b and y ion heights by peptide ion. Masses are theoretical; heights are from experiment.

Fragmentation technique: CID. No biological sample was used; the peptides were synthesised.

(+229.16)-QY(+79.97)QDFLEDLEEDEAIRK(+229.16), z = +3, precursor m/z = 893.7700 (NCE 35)
358.23 [0.070] (b1);
358.75 [0.170] (y4 2+);
376.28 [0.480] (y1);
423.27 [0.470] (y5 2+);
480.79 [0.160] (y6 2+);
532.38 [0.060] (y2);
545.31 [0.190] (y7 2+);
601.26 [0.080] (b2);
609.83 [0.090] (y8 2+);
645.46 [0.050] (y3);
666.37 [0.990] (y9 2+);
716.50 [0.090] (y4);
723.89 [0.150] (y10 2+);
729.32 [0.120] (b3);
788.41 [0.220] (y11 2+);
844.34 [0.590] (b4);
845.54 [1.000] (y5);
918.48 [0.680] (y13 2+);
960.57 [0.120] (y6);
976.00 [0.080] (y14 2+);
991.41 [0.210] (b5);
1040.03 [0.060] (y15 2+);
1089.61 [0.080] (y7);
1104.50 [0.210] (b6);
1152.52 [0.030] (b16 2+);
1161.54 [0.170] (y16 2+);
1218.65 [0.100] (y8);
1233.54 [0.140] (b7);
1331.74 [0.100] (y9);
1348.57 [0.220] (b8);
1446.76 [0.060] (y10);
1461.65 [0.030] (b9);
1575.81 [0.020] (y11);
1590.69 [0.020] (b10);
1719.74 [0.020] (b11);
1834.76 [0.050] (b12);
1835.96 [0.100] (y13)

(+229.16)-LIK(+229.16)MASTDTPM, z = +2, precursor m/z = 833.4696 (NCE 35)
247.11 [0.020] (y2);
343.25 [0.030] (b1);
508.34 [0.050] (b5 2+);
551.86 [0.040] (b6 2+);
602.38 [0.030] (b7 2+);
651.27 [0.030] (y6);
659.89 [1.000] (b8 2+);
662.35 [0.010] (y10 2+);
710.42 [0.610] (b9 2+);
722.30 [0.010] (y7);
758.94 [0.030] (b10 2+);
813.60 [0.030] (b3);
944.64 [0.020] (b4);
1015.67 [0.030] (b5);
1102.71 [0.010] (b6);
1203.75 [0.010] (b7);
1210.60 [0.020] (y9);
1318.78 [0.040] (b8);
1323.68 [0.020] (y10);
1419.83 [0.090] (b9)

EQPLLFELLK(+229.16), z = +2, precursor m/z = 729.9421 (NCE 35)
258.11 [0.010] (b2);
355.16 [0.020] (b3);
376.28 [1.000] (y1);
439.78 [0.010] (y5 2+);
468.25 [0.020] (b4);
489.36 [0.330] (y2);
552.87 [0.010] (y7 2+);
581.33 [0.170] (b5);
601.39 [0.380] (y8 2+);
602.44 [0.280] (y3);
665.42 [0.060] (y9 2+);
857.44 [0.070] (b7);
878.55 [0.360] (y5);
970.52 [0.140] (b8);
991.64 [0.100] (y6);
1083.61 [0.350] (b9);
1201.78 [0.120] (y8);
1329.83 [0.010] (y9)

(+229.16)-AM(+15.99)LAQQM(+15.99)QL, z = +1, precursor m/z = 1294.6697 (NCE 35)
448.24 [0.140] (b2);
535.25 [0.012] (y4);
561.33 [0.209] (b3);
632.36 [0.442] (b4);
663.31 [0.023] (y5);
734.35 [0.058] (y6);
760.42 [0.616] (b5);
847.43 [0.047] (y7);
888.48 [1.000] (b6);
994.47 [0.163] (y8);
1035.52 [0.872] (b7);
1163.58 [0.988] (b8)

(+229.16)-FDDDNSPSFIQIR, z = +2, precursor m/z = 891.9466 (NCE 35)
377.24 [0.100] (b1);
382.23 [0.020] (y6 2+);
416.26 [0.030] (y3);
492.27 [0.400] (b2);
529.35 [0.060] (y4);
607.29 [0.710] (b3);
676.41 [0.030] (y5);
703.83 [0.030] (y12 2+);
722.32 [0.910] (b4);
763.45 [0.030] (y6);
836.36 [0.180] (b5);
860.50 [0.370] (y7);
923.39 [0.270] (b6);
947.53 [0.190] (y8);
1020.45 [0.020] (b7);
1061.57 [1.000] (y9);
1107.48 [0.070] (b8);
1176.60 [0.680] (y10);
1254.55 [0.120] (b9);
1291.63 [0.350] (y11);
1367.63 [0.150] (b10);
1406.65 [0.160] (y12);
1495.69 [0.100] (b11);
1608.77 [0.100] (b12)

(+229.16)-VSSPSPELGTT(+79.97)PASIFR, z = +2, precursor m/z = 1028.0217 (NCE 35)
322.19 [0.010] (y2);
329.24 [0.050] (b1);
416.27 [0.050] (b2);
435.27 [0.030] (y3);
503.30 [0.110] (b3);
515.24 [0.020] (y9 2+);
522.30 [0.070] (y4);
600.36 [0.010] (b4);
687.39 [0.130] (b5);
690.39 [1.000] (y6);
776.87 [0.010] (y14 2+);
784.44 [0.010] (b6);
820.39 [0.010] (y15 2+);
871.41 [0.020] (y7);
913.48 [0.200] (b7);
972.46 [0.040] (y8);
1083.59 [0.040] (b9);
1142.56 [0.060] (y10);
1184.64 [0.050] (b10);
1271.60 [0.020] (y11);
1365.65 [0.010] (b11);
1368.66 [0.100] (y12);
1455.69 [0.040] (y13);
1533.74 [0.040] (b13);
1552.74 [0.060] (y14);
1639.77 [0.010] (y15);
1726.80 [0.030] (y16);
1880.92 [0.020] (b16)

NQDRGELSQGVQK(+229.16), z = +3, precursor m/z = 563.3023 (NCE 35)
243.11 [0.060] (b2);
252.67 [0.090] (y2 2+);
302.21 [0.050] (y3 2+);
330.72 [0.040] (y4 2+);
358.14 [0.010] (b3);
376.28 [0.310] (y1);
394.75 [0.060] (y5 2+);
407.20 [0.030] (b7 2+);
438.26 [0.080] (y6 2+);
450.71 [0.040] (b8 2+);
494.80 [0.050] (y7 2+);
504.33 [1.000] (y2);
514.24 [0.010] (b4);
514.74 [0.200] (b9 2+);
543.25 [0.420] (b10 2+);
571.26 [0.010] (b5);
587.84 [0.010] (y9 2+);
592.79 [0.810] (b11 2+);
603.40 [0.070] (y3);
656.82 [0.250] (b12 2+);
660.42 [0.190] (y4);
665.89 [0.020] (y10 2+);
700.30 [0.050] (b6);
723.40 [0.070] (y11 2+);
787.43 [0.020] (y12 2+);
788.48 [0.010] (y5);
813.38 [0.100] (b7);
900.42 [0.060] (b8);
1028.48 [0.050] (b9);
1085.50 [0.040] (b10);
1184.57 [0.030] (b11)

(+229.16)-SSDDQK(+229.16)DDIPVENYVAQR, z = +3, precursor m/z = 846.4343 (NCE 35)
317.20 [0.010] (b1);
374.21 [0.010] (y3);
473.28 [0.010] (y4);
519.26 [0.113] (b3);
538.28 [0.010] (y9 2+);
560.31 [0.031] (b6 2+);
594.82 [0.021] (y10 2+);
617.82 [0.175] (b7 2+);
634.29 [0.237] (b4);
636.35 [0.031] (y5);
675.33 [1.000] (b8 2+);
731.87 [0.196] (b9 2+);
750.39 [0.072] (y6);
762.35 [0.010] (b5);
780.40 [0.021] (b10 2+);
829.94 [0.041] (b11 2+);
879.43 [0.031] (y7);
888.48 [0.010] (y13 2+);
894.46 [0.052] (b12 2+);
951.48 [0.031] (b13 2+);
952.51 [0.175] (y14 2+);
978.50 [0.021] (y8);
1010.02 [0.175] (y15 2+);
1033.01 [0.062] (b14 2+);
1067.53 [0.021] (y16 2+);
1075.55 [0.258] (y9);
1082.54 [0.093] (b15 2+);
1111.05 [0.010] (y17 2+);
1118.06 [0.041] (b16 2+);
1182.09 [0.093] (b17 2+);
1188.64 [0.309] (y10);
1303.66 [0.093] (y11);
1349.66 [0.021] (b8);
1418.69 [0.021] (y12);
1462.74 [0.031] (b9)

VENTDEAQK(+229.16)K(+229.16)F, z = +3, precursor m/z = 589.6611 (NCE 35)
229.12 [0.110] (b2);
343.16 [0.040] (b3);
440.80 [0.210] (y3 2+);
444.21 [0.050] (b4);
504.83 [0.250] (y4 2+);
523.34 [0.290] (y2);
540.35 [0.270] (y5 2+);
559.24 [0.170] (b5);
604.87 [0.240] (y6 2+);
622.82 [0.210] (b9 2+);
662.39 [0.310] (y7 2+);
688.28 [0.040] (b6);
712.91 [0.200] (y8 2+);
759.32 [0.030] (b7);
769.93 [1.000] (y9 2+);
801.45 [0.020] (b10 2+);
834.45 [0.080] (y10 2+);
887.37 [0.030] (b8)

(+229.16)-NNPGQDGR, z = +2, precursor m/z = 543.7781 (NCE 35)
175.12 [0.020] (y1);
232.14 [0.580] (y2);
344.21 [0.070] (b1);
347.17 [0.010] (y3);
458.26 [0.240] (b2);
475.23 [0.020] (y4);
532.25 [0.040] (y5);
555.31 [0.010] (b3);
612.33 [0.050] (b4);
629.30 [0.140] (y6);
740.39 [0.070] (b5);
743.34 [0.070] (y7);
855.42 [1.000] (b6);
912.44 [0.060] (b7)

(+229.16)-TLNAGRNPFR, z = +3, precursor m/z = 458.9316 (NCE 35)
175.12 [0.380] (y1);
210.12 [0.040] (y3 2+);
267.15 [0.020] (y4 2+);
322.19 [0.030] (y2);
331.22 [0.120] (b1);
345.20 [0.020] (y5 2+);
373.71 [0.030] (y6 2+);
409.23 [0.070] (y7 2+);
419.24 [0.410] (y3);
421.76 [0.430] (b6 2+);
444.30 [0.760] (b2);
466.25 [0.020] (y8 2+);
478.78 [0.610] (b7 2+);
522.79 [0.050] (y9 2+);
527.30 [0.260] (b8 2+);
533.28 [0.360] (y4);
558.34 [0.400] (b3);
600.84 [1.000] (b9 2+);
629.38 [0.110] (b4);
686.40 [0.130] (b5)

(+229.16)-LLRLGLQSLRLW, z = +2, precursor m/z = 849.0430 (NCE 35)
318.18 [0.026] (y2);
343.25 [0.090] (b1);
456.34 [0.077] (b2);
458.27 [0.013] (y7 2+);
474.28 [0.038] (y3);
512.35 [0.051] (b7 2+);
555.86 [0.115] (b8 2+);
587.37 [0.038] (y4);
612.44 [0.205] (b3);
621.38 [0.038] (y10 2+);
674.40 [0.128] (y5);
677.92 [0.038] (y11 2+);
690.46 [1.000] (b10 2+);
725.52 [0.090] (b4);
747.00 [0.385] (b11 2+);
782.54 [0.077] (b5);
802.46 [0.090] (y6);
895.63 [0.051] (b6);
915.54 [0.026] (y7);
972.56 [0.141] (y8);
1023.69 [0.051] (b7);
1085.65 [0.218] (y9);
1110.72 [0.038] (b8);
1223.80 [0.077] (b9);
1241.75 [0.064] (y10)

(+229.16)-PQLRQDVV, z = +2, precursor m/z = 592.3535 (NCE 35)
362.74 [0.030] (b4 2+);
426.77 [0.010] (b5 2+);
455.28 [0.030] (b2);
484.28 [1.000] (b6 2+);
533.81 [0.140] (b7 2+);
568.37 [0.040] (b3);
724.47 [0.010] (b4);
729.43 [0.010] (y6)

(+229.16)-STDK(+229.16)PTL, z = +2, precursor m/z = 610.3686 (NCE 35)
317.20 [0.040] (b1);
330.20 [0.020] (y3);
418.25 [0.020] (b2);
445.77 [0.340] (b4 2+);
494.30 [0.040] (b5 2+);
533.28 [1.000] (b3);
544.82 [0.190] (b6 2+);
687.46 [0.770] (y4);
802.49 [0.030] (y5);
890.53 [0.030] (b4);
903.53 [0.050] (y6)